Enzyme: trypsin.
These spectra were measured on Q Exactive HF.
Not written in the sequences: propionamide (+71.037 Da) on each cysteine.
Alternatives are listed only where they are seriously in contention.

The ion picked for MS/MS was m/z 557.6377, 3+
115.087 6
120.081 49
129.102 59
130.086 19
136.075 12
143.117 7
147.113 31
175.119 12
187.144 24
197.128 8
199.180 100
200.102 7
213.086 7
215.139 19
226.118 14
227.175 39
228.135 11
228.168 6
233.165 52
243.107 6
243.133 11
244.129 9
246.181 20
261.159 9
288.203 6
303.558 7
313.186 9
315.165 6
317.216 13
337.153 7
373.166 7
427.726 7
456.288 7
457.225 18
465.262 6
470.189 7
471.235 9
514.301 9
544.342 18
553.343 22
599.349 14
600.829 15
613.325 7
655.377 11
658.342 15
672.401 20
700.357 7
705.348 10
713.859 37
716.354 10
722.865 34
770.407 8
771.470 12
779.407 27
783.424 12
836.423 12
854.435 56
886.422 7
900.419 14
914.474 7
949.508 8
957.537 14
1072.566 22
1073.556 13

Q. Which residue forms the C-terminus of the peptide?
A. K = lysine.

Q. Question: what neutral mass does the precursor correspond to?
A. It comes to 1669.891 Da, via (m/z − 1.00728) × 3.

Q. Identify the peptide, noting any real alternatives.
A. LLEDKN(+0.98)GEVQNLAVK
P(correct): 0.98
Other contenders: none found

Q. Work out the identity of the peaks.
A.
199.180  a2
129.102  y1-H2O
227.175  b2
713.859  y13-H2O²⁺
722.865  y13²⁺
147.113  y1
779.407  y14²⁺
1072.566  y10
246.181  y2
672.401  y6
215.139  int. LE-CO
130.086  y1-NH3
544.342  y5
658.342  y12²⁺
600.829  y11²⁺
957.537  y9
599.349  b5
900.419  b8
317.216  y3
771.470  y7
243.133  int. LE
655.377  y6-NH3
228.135  int. VQ
244.129  int. DK
770.407  y14-H2O²⁺
243.107  int. QN
228.168  y2-H2O

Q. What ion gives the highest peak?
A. m/z 199.180: a2, the first 2 residues (LL), charge 1+, minus CO.

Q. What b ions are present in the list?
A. b2, b5 and b8.

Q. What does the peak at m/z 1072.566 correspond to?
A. The peak at m/z 1072.566 comes from y10, that is, the last 10 residues (NGEVQNLAVK), charge 1+.